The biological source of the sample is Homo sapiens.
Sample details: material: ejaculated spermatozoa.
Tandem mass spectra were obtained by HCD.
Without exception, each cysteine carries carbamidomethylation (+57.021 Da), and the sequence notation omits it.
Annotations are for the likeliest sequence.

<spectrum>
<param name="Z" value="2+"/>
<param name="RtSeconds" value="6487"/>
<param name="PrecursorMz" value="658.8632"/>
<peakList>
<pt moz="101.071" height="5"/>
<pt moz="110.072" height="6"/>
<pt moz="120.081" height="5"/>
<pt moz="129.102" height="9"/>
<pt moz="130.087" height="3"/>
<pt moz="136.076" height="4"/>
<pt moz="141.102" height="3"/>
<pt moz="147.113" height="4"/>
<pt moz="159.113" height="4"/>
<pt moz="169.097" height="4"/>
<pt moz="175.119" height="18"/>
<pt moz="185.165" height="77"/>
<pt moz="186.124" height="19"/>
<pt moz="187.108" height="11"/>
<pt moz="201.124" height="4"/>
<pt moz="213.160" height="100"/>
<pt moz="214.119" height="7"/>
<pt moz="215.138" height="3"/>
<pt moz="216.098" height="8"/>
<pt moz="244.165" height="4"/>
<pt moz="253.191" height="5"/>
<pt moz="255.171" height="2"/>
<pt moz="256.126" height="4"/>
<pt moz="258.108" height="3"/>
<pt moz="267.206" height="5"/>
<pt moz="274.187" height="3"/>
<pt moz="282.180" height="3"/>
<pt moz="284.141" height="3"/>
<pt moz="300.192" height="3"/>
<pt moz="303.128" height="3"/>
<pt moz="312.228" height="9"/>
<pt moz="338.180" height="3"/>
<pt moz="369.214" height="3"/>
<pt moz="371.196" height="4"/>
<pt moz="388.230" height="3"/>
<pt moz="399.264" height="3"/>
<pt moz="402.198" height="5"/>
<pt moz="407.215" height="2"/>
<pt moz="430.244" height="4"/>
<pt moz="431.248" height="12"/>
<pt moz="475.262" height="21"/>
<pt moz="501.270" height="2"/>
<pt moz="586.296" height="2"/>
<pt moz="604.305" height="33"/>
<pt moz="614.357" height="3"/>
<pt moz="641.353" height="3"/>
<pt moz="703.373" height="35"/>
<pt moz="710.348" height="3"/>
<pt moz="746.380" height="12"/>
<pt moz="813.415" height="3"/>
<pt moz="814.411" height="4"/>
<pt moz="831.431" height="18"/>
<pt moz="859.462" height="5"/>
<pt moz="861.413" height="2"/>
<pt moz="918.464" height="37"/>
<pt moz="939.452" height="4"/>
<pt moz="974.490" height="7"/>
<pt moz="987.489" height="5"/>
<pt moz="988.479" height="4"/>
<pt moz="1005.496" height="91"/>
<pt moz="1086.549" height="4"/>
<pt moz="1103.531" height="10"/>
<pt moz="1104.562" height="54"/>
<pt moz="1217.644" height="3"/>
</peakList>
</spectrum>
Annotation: b2 at 213.160, y9 at 1005.496, a2 at 185.165, y10 at 1104.562, y8 at 918.464, y6 at 703.373, y5 at 604.305, y4 at 475.262, int NV-CO at 186.124, y1 at 175.119, y7 at 831.431, int VS at 187.108, b3 at 312.228, int SQ at 216.098, int NV at 214.119, imm Q at 101.071, y9-H2O at 987.489, int VSSQ at 402.198, y7-NH3 at 814.411, y10-H2O at 1086.549, int VS-H2O at 169.097, int VS-CO at 159.113, y3 at 388.230, int SSQ at 303.128, int LVS-H2O at 282.180, int LVS at 300.192, b4 at 399.264, y11 at 1217.644, y7-H2O at 813.415, y2 at 274.187, b6 at 614.357, y7-H2O²⁺ at 407.215, y5-H2O at 586.296
Putative IDs:
  VLVSSQVESNVR | 0.99
Monoisotopic mass: 1315.7096 Da
Error: +1.7 ppm
Matched intensity: 81%
Bond coverage: 11 of 11
Neutral mass: 1315.712 Da
Stretches of unproven order: none